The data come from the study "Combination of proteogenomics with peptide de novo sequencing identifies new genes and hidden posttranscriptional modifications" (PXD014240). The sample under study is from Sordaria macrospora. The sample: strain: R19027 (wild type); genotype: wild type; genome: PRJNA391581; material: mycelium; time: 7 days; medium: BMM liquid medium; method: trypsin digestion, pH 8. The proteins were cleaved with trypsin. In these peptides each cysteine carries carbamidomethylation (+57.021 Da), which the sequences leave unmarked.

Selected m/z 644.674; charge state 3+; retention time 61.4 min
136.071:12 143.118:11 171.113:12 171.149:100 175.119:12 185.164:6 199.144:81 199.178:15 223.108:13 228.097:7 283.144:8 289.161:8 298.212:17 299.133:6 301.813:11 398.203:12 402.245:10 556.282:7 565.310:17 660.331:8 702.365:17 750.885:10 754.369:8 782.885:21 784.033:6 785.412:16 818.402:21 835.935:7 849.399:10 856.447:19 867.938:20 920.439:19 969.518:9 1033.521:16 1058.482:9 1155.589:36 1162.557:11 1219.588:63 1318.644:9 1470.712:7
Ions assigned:
mz,ion
143.12,internal VA-CO
171.11,internal VA
171.15,a2
175.12,y1
199.14,b2
289.16,y2
298.21,b3
402.25,y3
565.31,y4
702.37,y5
849.40,y6
920.44,y7
969.52,y8-CH4SO
1033.52,y8
1155.59,y10-CH4SO
1162.56,y9
1219.59,y10
1318.64,y11
Best candidate: VVVAGSTVGELAM(+15.99)HYLNR
Posterior probability: 0.99
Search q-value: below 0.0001
Source protein: T-complex protein 1 subunit theta (SMACR_01988, A0A8S8ZQT0)
Residues: 290-307
Organism: Sordaria macrospora
Neutral mass: 1931.000 Da
Order not shown by the fragments: A4-T7